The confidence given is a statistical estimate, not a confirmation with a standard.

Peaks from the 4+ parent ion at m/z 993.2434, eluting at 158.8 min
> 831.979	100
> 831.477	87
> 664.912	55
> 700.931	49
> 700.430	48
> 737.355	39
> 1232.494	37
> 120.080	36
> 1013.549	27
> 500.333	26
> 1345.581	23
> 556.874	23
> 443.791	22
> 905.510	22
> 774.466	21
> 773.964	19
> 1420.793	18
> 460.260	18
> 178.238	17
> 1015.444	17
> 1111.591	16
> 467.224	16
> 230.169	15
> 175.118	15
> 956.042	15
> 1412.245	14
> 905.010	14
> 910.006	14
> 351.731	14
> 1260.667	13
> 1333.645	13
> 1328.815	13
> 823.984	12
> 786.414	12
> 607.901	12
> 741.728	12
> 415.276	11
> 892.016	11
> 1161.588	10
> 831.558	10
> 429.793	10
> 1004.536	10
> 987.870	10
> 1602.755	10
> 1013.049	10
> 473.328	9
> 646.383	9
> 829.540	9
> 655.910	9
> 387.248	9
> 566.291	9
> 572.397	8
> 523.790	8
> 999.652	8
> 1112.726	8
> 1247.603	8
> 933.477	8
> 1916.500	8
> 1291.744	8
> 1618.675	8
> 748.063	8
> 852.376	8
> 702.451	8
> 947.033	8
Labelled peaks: 175.118: y1 +R, 467.224: y3 +YE, 566.291: y4 +V, 737.355: y6 +GN, 852.376: y7 +D, 1015.444: y8 +Y, 1232.494: y10 +GC[Carbamidomethyl], 1345.581: y11 +L, 702.451: b2 +[TMT6plex]-K[TMT6plex]D, 351.731: b2^2+, 387.248: b3^2+ +A, 443.791: b4^2+ +I, 999.652: b5 +L, 500.333: b5^2+, 556.874: b6^2+ +L, 1328.815: b8 +TD, 664.912: b8^2+, 700.430: b9^2+ +A, 773.964: b10^2+ +F, 831.477: b11^2+ +D, 905.010: b12^2+ +F, 1013.049: b14^2+ +TD, 655.910: b8-H2O^2+, 1004.536: b14-NH3^2+, 1111.591: b16-H2O^2+, 120.080: Imm-F, 230.169: whole tag, 700.931: b9^2+ isotope, 774.466: b10^2+ isotope, 831.979: b11^2+ isotope, 905.510: b12^2+ isotope
Suggested sequence: [TMT6plex]-K[TMT6plex]DAILLTDAFDFTDQSLNSALGC[Carbamidomethyl]YDGNVYER
Chance of being right: 0.99
Modifications: a TMT 6/10/11-plex tag on the N-terminus, a TMT 6/10/11-plex tag on K1 and carbamidomethylation on C23 | Monoisotopic mass: 3968.9508 Da | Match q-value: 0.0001 | From protein: Acyl-coenzyme A oxidase (ACOX2, A0ABI7YSE2) | Position in protein: 618-648 | Protein's organism: Felis catus | Observed mass: 3968.944 Da

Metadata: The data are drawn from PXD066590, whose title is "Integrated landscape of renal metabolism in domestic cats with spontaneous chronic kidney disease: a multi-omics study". The specimen is from Felis catus. Recorded for this sample: material: kidney cortex. Protease: trypsin. Acquisition was done on Orbitrap Fusion Lumos.